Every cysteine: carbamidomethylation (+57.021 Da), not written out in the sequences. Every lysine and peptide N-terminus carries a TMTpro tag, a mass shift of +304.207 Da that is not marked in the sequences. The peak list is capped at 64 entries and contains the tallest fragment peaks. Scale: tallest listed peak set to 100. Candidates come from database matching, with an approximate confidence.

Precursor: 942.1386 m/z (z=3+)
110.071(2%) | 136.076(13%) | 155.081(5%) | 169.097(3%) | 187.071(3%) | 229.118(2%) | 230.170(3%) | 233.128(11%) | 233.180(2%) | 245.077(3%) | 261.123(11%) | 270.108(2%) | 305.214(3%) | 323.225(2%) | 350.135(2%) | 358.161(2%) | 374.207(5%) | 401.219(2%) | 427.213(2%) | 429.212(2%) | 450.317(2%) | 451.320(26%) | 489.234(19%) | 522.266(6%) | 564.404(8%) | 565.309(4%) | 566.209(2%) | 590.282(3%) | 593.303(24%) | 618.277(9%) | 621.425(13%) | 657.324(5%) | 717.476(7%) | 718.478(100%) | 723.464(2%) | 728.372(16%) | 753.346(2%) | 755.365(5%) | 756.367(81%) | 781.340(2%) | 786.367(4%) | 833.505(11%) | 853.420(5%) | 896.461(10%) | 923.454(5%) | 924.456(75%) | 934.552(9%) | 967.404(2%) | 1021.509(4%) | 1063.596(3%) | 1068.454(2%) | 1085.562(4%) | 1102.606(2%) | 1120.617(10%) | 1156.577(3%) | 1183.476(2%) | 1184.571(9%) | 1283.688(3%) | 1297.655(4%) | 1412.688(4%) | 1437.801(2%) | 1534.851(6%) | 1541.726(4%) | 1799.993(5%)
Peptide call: GCAYPAPYLDEYGETDPGLK, probability 99%
Mods: only the fixed ones
Formula: C115[13C]14H192N24[15N]4O40S
Calculated mass: 2823.3922 Da
Explained intensity: 89%
Bond coverage: 18 of 19
Measured neutral mass: 2823.394 Da
Stretches of unproven order: G1-C2
Interpreted peaks:
110.071(2%) (none) | 136.076(13%) (Y immonium) | 155.081(5%) (int. PG) | 169.097(3%) (int. PA) | 187.071(3%) (int. GE) | 229.118(2%) (int. LD) | 230.170(3%) (none) | 233.128(11%) (int. YP-CO) | 233.180(2%) (none) | 245.077(3%) (int. DE) | 261.123(11%) (int. YP) | 270.108(2%) (int. DPG) | 305.214(3%) (cleaved tag) | 323.225(2%) (none) | 350.135(2%) (int. EYG) | 358.161(2%) (int. LDE) | 374.207(5%) (int. PYL) | 401.219(2%) (none) | 427.213(2%) (none) | 429.212(2%) (int. YPAP) | 450.317(2%) (none) | 451.320(26%) (y1) | 489.234(19%) (int. PYLD) | 522.266(6%) (b2) | 564.404(8%) (y2) | 565.309(4%) (a3) | 566.209(2%) (none) | 590.282(3%) (none) | 593.303(24%) (b3) | 618.277(9%) (int. PYLDE) | 621.425(13%) (y3) | 657.324(5%) (int. PAPYLD) | 717.476(7%) (none) | 718.478(100%) (y4) | 723.464(2%) (none) | 728.372(16%) (a4) | 753.346(2%) (none) | 755.365(5%) (none) | 756.367(81%) (b4) | 781.340(2%) (int. PYLDEY) | 786.367(4%) (none) | 833.505(11%) (y5) | 853.420(5%) (b5) | 896.461(10%) (a6) | 923.454(5%) (none) | 924.456(75%) (b6) | 934.552(9%) (y6) | 967.404(2%) (none) | 1021.509(4%) (b7) | 1063.596(3%) (y7) | 1068.454(2%) (none) | 1085.562(4%) (none) | 1102.606(2%) (y8-H2O) | 1120.617(10%) (y8) | 1156.577(3%) (a8) | 1183.476(2%) (none) | 1184.571(9%) (b8) | 1283.688(3%) (y9) | 1297.655(4%) (b9) | 1412.688(4%) (b10) | 1437.801(2%) (none) | 1534.851(6%) (none) | 1541.726(4%) (b11) | 1799.993(5%) (none)

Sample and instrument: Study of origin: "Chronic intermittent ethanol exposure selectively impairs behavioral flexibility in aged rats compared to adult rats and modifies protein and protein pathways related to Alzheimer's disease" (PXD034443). Sample organism: Rattus norvegicus. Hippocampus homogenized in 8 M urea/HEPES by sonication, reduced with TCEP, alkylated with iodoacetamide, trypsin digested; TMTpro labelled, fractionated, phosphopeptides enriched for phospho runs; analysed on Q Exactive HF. The sample: material: hippocampus; time: aged (70 weeks old at start); tmt mix: ethanol gavage and water gavage rats; fraction: 18. Protein digestion was performed with trypsin. Data were collected on Q Exactive HF.